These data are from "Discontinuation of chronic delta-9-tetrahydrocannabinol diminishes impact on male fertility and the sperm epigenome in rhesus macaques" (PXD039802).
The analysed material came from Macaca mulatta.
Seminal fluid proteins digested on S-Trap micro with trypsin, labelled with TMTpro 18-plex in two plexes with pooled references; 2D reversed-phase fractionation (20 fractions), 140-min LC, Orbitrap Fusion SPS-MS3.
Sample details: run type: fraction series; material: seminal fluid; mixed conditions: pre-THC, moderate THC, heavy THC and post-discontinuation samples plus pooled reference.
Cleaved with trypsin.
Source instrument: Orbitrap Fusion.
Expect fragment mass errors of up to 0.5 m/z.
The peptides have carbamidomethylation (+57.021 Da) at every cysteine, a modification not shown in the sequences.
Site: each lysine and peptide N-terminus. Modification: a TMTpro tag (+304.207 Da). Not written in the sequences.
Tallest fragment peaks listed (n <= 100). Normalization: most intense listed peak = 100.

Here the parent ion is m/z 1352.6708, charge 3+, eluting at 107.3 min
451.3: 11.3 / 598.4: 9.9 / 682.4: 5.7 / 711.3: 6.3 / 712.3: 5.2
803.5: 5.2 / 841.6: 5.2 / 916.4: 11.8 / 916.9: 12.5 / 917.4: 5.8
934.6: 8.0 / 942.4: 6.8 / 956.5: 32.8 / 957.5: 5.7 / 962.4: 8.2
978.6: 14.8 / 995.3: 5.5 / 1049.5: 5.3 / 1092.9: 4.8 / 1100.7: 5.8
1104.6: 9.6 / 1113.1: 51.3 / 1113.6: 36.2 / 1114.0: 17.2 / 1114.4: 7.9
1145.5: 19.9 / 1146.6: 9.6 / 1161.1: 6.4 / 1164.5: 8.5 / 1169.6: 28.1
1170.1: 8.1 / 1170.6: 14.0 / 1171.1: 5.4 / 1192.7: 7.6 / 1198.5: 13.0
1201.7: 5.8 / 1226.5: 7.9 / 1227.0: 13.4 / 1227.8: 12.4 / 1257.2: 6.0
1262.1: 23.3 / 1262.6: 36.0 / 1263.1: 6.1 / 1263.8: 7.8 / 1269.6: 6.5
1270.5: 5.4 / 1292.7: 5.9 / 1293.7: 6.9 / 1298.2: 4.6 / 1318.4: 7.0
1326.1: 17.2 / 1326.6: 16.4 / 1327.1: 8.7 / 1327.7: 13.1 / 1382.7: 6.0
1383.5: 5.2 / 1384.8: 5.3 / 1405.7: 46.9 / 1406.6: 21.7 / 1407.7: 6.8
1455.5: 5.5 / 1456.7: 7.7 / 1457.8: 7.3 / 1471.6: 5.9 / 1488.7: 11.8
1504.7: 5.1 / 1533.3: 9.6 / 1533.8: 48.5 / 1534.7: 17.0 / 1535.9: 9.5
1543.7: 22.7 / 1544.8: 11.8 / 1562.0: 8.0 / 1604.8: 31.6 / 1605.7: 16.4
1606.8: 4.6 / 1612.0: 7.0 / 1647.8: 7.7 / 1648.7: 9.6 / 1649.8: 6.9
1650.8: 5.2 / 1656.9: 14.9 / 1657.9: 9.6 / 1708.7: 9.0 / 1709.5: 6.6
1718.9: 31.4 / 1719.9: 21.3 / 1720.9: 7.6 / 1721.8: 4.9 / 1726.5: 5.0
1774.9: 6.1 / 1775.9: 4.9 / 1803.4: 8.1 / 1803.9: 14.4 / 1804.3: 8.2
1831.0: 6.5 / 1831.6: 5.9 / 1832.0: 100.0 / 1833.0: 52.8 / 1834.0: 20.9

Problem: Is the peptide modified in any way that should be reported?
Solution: No.

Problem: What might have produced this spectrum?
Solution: SAGTAELDDQIQANLPDEQVLSEEEIDENFK [high]

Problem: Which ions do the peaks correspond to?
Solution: 1832.0 b15 | 1113.1 y16++ | 1533.8 b12 | 1405.7 b11 | 956.5 y5 | 1604.8 b13 | 1718.9 b14 | 1169.6 y17++ | 1262.1 y19++ | 1543.7 y10 | 1406.6 b11 13C | 1719.9 b14 13C | 1326.1 y20++ | 1534.7 b12 13C | 1605.7 b13 13C | 1656.9 y11 | 1227.0 y18++ | 1327.7 y8 | 1198.5 y7 | 916.9 b15++ | 1544.8 y10 13C | 451.3 y1 | 598.4 y2 | 1657.9 y11 13C | 1164.5 b9 | 1803.4 b30++ | 1562.0 y24++ | 934.6 b7 | 1456.7 y9 | 1457.8 y9 13C | 1257.2 b21++ | 1382.7 y21++ | 1292.7 b10 | 957.5 y5 13C | 1049.5 b8 | 841.6 y4 | 803.5 b6-H2O